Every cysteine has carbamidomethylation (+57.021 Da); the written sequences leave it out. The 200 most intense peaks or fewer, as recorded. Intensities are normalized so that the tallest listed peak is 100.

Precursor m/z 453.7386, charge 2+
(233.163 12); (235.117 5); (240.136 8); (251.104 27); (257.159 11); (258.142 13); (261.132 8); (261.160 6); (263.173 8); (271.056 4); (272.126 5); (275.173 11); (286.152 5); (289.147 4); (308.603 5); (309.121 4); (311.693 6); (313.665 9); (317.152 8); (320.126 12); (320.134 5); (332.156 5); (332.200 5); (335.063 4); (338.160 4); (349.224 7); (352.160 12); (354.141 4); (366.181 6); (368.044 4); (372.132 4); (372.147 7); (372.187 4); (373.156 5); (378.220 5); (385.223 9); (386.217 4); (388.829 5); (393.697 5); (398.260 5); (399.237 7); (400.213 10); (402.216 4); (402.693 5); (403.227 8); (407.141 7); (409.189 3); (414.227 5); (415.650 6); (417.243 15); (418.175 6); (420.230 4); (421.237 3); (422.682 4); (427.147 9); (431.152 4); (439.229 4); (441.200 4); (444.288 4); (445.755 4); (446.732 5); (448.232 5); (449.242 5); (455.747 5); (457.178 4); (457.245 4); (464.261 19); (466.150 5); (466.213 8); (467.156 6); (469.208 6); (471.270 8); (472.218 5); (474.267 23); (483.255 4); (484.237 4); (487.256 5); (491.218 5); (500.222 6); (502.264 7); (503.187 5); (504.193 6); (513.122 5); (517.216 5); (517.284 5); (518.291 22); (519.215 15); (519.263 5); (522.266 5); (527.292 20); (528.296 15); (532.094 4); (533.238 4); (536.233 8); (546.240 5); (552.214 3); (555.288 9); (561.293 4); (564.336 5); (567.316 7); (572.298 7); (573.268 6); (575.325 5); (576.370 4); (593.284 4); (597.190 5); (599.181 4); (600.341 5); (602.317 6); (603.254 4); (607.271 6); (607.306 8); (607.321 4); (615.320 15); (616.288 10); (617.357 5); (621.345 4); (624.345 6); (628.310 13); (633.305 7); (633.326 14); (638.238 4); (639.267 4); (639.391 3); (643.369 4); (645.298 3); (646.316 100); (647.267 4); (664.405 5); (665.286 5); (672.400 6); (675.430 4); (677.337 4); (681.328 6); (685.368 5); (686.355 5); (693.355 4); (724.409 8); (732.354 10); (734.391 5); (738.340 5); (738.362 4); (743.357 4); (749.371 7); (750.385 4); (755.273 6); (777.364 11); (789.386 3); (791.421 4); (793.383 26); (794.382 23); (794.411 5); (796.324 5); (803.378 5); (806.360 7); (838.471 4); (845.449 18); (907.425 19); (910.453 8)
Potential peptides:
#1 LFGDAQQK | 95%
Monoisotopic mass: 905.4607 Da; Backbone bonds with an ion: 5 of 7; Protein: PepF, oligoendopeptidase F (pepF, Q57A02); Location: 120-127; Precursor neutral mass: 905.463 Da; Stretches of unproven order: G3-D4, Q7-K8
Explained peaks: 646.316 = y6, 793.383 = y7, 474.267 = y4, 794.382 = y7 13C, 258.142 = y2-17, 628.310 = y6-18, 320.126 = int(FGD), 233.163 = a2, 257.159 = y2-18, 275.173 = y2, 385.223 = y3-18, 403.227 = y3, 261.160 = b2, 457.245 = y4-17

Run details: Source species: Brucella abortus. Sample details: material: cell lysate; extract: Strep-tag affinity pull-down of MpcA (MagStrep XT beads). Proteolysis was carried out with trypsin. The mass spectrometer used for acquisition was timsTOF Pro.